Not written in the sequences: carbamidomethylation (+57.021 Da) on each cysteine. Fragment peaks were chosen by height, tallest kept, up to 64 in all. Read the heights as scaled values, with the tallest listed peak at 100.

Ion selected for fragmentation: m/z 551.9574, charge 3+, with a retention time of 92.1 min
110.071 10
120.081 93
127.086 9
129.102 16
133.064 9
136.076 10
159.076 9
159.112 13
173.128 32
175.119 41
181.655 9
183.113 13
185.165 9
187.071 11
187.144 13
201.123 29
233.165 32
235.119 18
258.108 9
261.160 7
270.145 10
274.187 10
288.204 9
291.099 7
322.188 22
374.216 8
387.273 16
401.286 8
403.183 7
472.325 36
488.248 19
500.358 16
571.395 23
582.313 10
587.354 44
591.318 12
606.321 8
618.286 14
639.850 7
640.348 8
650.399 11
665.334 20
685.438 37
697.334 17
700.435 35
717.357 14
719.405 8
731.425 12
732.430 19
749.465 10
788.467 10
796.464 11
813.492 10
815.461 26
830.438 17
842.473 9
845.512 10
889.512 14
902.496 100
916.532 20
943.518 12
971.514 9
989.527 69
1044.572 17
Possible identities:
  FIDPHTILVEDQAR (very strong)
Mods: none | Theoretical neutral mass: 1652.8522 Da | Precursor error: -1.1 ppm | Matched intensity: 25% | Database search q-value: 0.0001 | Source protein: Probable soluble pyridine nucleotide transhydrogenase (sthA, P9WHH5) | Organism: Mycobacterium tuberculosis | Neutral mass: 1652.850 Da
Assigned peaks: H immonium (110.071), F immonium (120.081), y1 (175.119), a2 (233.165), b2 (261.160), y3 (374.216), y10-H2O(2+) (582.313), y10(2+) (591.318), y5 (618.286), y11(2+) (639.850), y11(2+)+i (640.348), y6 (717.357), y7 (830.438), y8 (943.518), y9 (1044.572)
Apparently also in the isolation window: LSSDLDALLR (2+), giving b2 (201.123), y2 (288.204), y3 (401.286), b4 (403.183), y4 (472.325), y5 (587.354), y6 (700.435), y7 (815.461), y8 (902.496), y9 (989.527)

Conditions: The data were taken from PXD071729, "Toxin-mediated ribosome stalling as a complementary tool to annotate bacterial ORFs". Organism: Mycobacterium tuberculosis H37Rv. Proteins were proteolysed with trypsin. Instrument: Orbitrap Eclipse.